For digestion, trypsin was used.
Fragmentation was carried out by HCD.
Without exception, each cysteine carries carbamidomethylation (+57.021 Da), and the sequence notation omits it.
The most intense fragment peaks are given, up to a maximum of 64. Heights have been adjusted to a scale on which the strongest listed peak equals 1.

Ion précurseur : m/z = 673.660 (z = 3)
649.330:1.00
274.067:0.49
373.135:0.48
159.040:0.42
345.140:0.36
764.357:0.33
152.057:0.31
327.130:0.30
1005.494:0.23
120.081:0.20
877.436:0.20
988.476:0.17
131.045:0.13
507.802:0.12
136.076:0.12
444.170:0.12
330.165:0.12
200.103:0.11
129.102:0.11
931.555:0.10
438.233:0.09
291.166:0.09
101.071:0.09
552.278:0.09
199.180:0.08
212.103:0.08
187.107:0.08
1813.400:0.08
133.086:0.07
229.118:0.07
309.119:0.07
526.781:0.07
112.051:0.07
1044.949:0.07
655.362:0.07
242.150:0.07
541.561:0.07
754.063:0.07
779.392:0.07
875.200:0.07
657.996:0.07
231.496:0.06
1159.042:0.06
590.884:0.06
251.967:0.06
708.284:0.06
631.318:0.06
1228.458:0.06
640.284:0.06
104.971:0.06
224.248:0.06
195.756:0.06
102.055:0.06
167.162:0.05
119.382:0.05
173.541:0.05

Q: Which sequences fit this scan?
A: [+43.0058]-DDVAQTDLLQIDPNFGSK
Match confidence: 99%

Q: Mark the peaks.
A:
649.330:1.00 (y6)
274.067:0.49 (b2)
373.135:0.48 (b3)
159.040:0.42 (b1)
345.140:0.36 (a3)
764.357:0.33 (y7)
152.057:0.31 (unknown)
327.130:0.30 (DPN internal)
1005.494:0.23 (y9)
120.081:0.20 (Imm-F)
877.436:0.20 (y8)
988.476:0.17 (y9-17)
131.045:0.13 (a1)
507.802:0.12 (unknown)
136.076:0.12 (unknown)
444.170:0.12 (b4)
330.165:0.12 (TDL internal)
200.103:0.11 (AQ internal)
129.102:0.11 (y1-18)
931.555:0.10 (unknown)
438.233:0.09 (y4)
291.166:0.09 (y3)
101.071:0.09 (Imm-Q)
552.278:0.09 (y5)
199.180:0.08 (unknown)
212.103:0.08 (PN internal)
187.107:0.08 (unknown)
1813.400:0.08 (unknown)
133.086:0.07 (unknown)
229.118:0.07 (DL internal)
309.119:0.07 (unknown)
526.781:0.07 (unknown)
112.051:0.07 (unknown)
1044.949:0.07 (unknown)
655.362:0.07 (unknown)
242.150:0.07 (LQ internal)
541.561:0.07 (unknown)
754.063:0.07 (unknown)
779.392:0.07 (y14-18^2)
875.200:0.07 (unknown)
657.996:0.07 (unknown)
231.496:0.06 (unknown)
1159.042:0.06 (unknown)
590.884:0.06 (unknown)
251.967:0.06 (unknown)
708.284:0.06 (unknown)
631.318:0.06 (y6-18)
1228.458:0.06 (unknown)
640.284:0.06 (unknown)
104.971:0.06 (unknown)
224.248:0.06 (unknown)
195.756:0.06 (unknown)
102.055:0.06 (unknown)
167.162:0.05 (unknown)
119.382:0.05 (unknown)
173.541:0.05 (unknown)

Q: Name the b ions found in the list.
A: b1, b2, b3 and b4.